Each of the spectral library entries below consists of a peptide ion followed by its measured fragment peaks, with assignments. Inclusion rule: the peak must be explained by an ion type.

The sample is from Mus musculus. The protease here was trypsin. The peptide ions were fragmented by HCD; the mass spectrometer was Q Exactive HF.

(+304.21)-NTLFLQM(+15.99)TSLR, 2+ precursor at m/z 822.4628
175.120 : 15.38 = y1 | 305.214 : 9.82 = intact tag | 375.236 : 11.71 = y3 | 419.259 : 8.68 = b1
476.284 : 9.51 = y4 | 520.308 : 9.86 = b2 | 633.392 : 15.97 = b3 | 780.460 : 27.09 = b4
790.463 : 100.00 = precursor-CH4SO++ | 893.546 : 12.29 = b5 | 947.532 : 8.85 = y8-CH4SO | 1021.604 : 7.15 = b6
1060.618 : 6.56 = y9-CH4SO | 1161.668 : 10.67 = y10-CH4SO
Confidence: 95%

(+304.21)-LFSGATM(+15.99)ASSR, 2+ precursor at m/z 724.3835
158.093 : 23.95 = y1-NH3 | 175.119 : 55.46 = y1 | 245.125 : 17.51 = y2-NH3 | 305.215 : 53.37 = intact tag
332.157 : 22.83 = y3-NH3 | 390.304 : 38.75 = a1 | 418.299 : 61.12 = b1 | 420.221 : 22.98 = y4
537.375 : 19.62 = a2 | 565.371 : 27.78 = b2 | 692.384 : 100.00 = precursor-CH4SO++ | 709.423 : 23.28 = b4
780.460 : 36.43 = b5 | 819.398 : 31.20 = y9-CH4SO | 966.468 : 48.98 = y10-CH4SO
Confidence: 99%

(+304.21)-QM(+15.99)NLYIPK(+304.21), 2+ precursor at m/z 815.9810
305.215 : 8.80 = intact tag | 405.279 : 6.54 = a1 | 433.274 : 16.30 = b1 | 451.321 : 25.71 = y1
548.375 : 100.00 = y2 | 630.355 : 13.50 = b3-CH4SO | 661.459 : 8.98 = y3 | 694.354 : 7.57 = b3
743.439 : 19.26 = b4-CH4SO | 779.444 : 3.39 = a4 | 783.980 : 12.57 = precursor-CH4SO++ | 807.437 : 10.15 = b4
824.523 : 3.57 = y4 | 906.504 : 42.21 = b5-CH4SO | 970.504 : 18.52 = b5 | 1019.588 : 27.83 = b6-CH4SO
1083.583 : 8.33 = b6
Confidence: 99%

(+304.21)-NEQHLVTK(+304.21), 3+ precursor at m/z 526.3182
101.072 : 2.73 = Imm-Q | 102.056 : 2.31 = Imm-E | 110.072 : 100.00 = Imm-H | 223.156 : 3.23 = internal HL-CO
251.151 : 3.11 = internal HL | 305.216 : 5.57 = intact tag | 398.209 : 1.77 = b4-H2O++ | 398.701 : 3.44 = b4-NH3++
407.214 : 28.12 = b4++ | 419.259 : 10.08 = b1 | 451.322 : 13.72 = y1 | 463.757 : 4.86 = b5++
548.303 : 19.37 = b2 | 552.371 : 30.71 = y2 | 648.368 : 10.57 = a3 | 651.440 : 24.80 = y3
658.352 : 1.67 = b3-H2O | 676.363 : 77.15 = b3 | 764.525 : 8.96 = y4 | 785.429 : 2.66 = a4
813.422 : 6.68 = b4 | 926.509 : 2.33 = b5
Confidence: 99%